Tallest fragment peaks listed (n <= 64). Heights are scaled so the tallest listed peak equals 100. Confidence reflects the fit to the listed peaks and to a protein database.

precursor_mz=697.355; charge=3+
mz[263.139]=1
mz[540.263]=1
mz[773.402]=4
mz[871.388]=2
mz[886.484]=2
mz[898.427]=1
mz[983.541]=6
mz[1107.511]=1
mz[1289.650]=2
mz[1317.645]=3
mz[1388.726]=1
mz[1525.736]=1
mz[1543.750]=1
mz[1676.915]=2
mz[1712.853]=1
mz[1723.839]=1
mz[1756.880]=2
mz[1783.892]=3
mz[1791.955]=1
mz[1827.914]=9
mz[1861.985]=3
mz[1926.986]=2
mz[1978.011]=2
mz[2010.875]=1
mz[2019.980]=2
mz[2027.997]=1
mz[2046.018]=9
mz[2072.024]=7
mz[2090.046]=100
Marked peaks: 773.402: y6 | 886.484: y7 | 983.541: y8 | 1756.880: y15 | 1827.914: y16 | 1926.986: y17 | 263.139: b2 | 871.388: b8 | 1107.511: b10 | 1317.645: b12 | 1783.892: b16-H2O | 1289.650: a12 | 2090.046: prec
Interpretation: YVATLGVEVHPLVFHTNR and a calcium ion in place of two protons (+37.947 Da), position not fixed by the fragments
Chance of being right: 0.40
Precursor neutral mass: 2089.043 Da

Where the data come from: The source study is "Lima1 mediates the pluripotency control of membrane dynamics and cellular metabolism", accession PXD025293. The material is from Mus musculus. Sample details: treatment: proximity-dependent biotinylation of Lima1 interactors; extract: anti-biotin antibody enrichment of biotinylated peptides. The protease used was trypsin. Instrument = timsTOF Pro. Charge deconvolution was applied to those fragments whose charge was readable.